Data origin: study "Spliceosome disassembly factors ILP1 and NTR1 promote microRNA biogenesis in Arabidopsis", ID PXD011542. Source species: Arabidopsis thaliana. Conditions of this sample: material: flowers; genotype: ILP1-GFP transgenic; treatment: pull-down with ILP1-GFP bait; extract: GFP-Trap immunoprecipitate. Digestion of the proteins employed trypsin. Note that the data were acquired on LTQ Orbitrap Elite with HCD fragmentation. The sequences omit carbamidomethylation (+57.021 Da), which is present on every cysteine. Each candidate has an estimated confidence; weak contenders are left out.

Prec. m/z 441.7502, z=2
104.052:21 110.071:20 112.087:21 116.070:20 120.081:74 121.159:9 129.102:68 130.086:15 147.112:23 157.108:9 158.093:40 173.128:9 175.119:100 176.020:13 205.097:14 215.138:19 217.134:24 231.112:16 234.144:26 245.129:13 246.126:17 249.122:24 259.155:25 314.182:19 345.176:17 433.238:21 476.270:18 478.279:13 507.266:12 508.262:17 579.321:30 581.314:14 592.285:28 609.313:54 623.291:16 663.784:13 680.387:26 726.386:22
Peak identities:
ion	m/z
y1+ +R	175.119
y4+ +FGV	478.279
y5+ +T	579.321
y6+ +F	726.386
b5+	609.313
y1-H2O+	157.108
y1-NH3+	158.093
y3-NH3+	314.182
b5-NH3+	592.285
a5+	581.314
parent-NH3++	433.238
internal FG	205.097
internal FT-H2O	231.112
internal FT	249.122
immonium R-NH3	112.087
immonium F	120.081
Possible sequences: {"RFTFGVR": "very strong, 98%"}
Mods: none
Chemical formula: C41H63N13O9
Mass error: -1.5 ppm
Cleavages seen: 5 of 6
Order not fixed by the main ion series: F4-G5